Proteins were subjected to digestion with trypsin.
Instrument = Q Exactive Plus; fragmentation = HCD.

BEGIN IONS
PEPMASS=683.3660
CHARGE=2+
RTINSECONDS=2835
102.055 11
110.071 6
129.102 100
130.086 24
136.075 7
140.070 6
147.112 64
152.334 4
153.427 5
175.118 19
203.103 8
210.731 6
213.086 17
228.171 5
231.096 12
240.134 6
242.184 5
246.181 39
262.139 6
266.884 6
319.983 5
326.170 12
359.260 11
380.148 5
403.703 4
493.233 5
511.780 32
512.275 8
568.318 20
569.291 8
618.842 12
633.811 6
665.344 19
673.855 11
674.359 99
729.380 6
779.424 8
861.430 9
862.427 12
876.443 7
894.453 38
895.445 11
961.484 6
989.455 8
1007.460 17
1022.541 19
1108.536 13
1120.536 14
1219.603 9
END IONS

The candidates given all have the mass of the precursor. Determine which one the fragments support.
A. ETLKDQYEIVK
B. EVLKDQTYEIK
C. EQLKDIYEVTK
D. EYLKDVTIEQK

Option A.

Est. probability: 99%
Ions assigned: {"a1": 102.055, "y1-18": 129.102, "y1-17": 130.086, "Imm-Y": 136.075, "y1": 147.112, "a2": 203.103, "b2-18": 213.086, "y2-18": 228.171, "b2": 231.096, "internal LK": 242.184, "y2": 246.181, "b3-18": 326.170, "y3": 359.260, "y8(2+)": 511.780, "y9(2+)": 568.318, "b5-18": 569.291, "y10(2+)": 618.842, "parent-18(2+)": 674.359, "y6": 779.424, "y7-18": 876.443, "y7": 894.453, "b8-18": 989.455, "b8": 1007.460, "y8": 1022.541, "b9": 1120.536, "b10": 1219.603}